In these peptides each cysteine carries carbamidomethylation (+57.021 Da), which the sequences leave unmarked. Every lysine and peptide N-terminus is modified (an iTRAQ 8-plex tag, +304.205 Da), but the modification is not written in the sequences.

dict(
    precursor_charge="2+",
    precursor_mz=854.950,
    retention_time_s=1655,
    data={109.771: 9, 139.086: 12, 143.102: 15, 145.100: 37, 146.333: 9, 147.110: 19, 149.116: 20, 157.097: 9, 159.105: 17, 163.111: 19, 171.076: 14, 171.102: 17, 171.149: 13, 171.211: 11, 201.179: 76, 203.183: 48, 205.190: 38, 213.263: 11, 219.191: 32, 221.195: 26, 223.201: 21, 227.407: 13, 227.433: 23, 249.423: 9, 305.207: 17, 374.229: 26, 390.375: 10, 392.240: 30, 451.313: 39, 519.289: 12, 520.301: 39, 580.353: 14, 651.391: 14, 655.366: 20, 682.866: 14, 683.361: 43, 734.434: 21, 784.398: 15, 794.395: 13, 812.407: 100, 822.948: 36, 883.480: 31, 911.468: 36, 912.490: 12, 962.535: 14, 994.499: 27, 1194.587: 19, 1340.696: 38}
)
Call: SQYEVM(ox)AEK
P(correct): 99%
PTMs: oxidation on M6
Molecular formula: C60[13C]14H121N17[15N]2O24S
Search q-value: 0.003
Taxon: Capra hircus
Order not fixed by the main ion series: none
Ions assigned: {"y_1": 451.313, "y_2": 580.353, "y_3": 651.391, "b_1": 392.240, "b_2": 520.301, "b_3": 683.361, "b_4": 812.407, "b_5": 911.468, "y_6-CH4SO": 962.535, "b_4-H2O": 794.395, "b_6-CH4SO": 994.499, "b_8-CH4SO": 1194.587, "a_3": 655.366, "precursor-CH4SO++": 822.948, "tag ion": 305.207}

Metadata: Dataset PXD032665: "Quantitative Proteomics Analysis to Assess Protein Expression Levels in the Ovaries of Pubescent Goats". The material is from Capra hircus. Sample conditions: strain: Anhui white goat; material: ovary; itraq mix: prepubertal and pubertal ovaries. Protease for the digest: trypsin. Acquired on Q Exactive HF.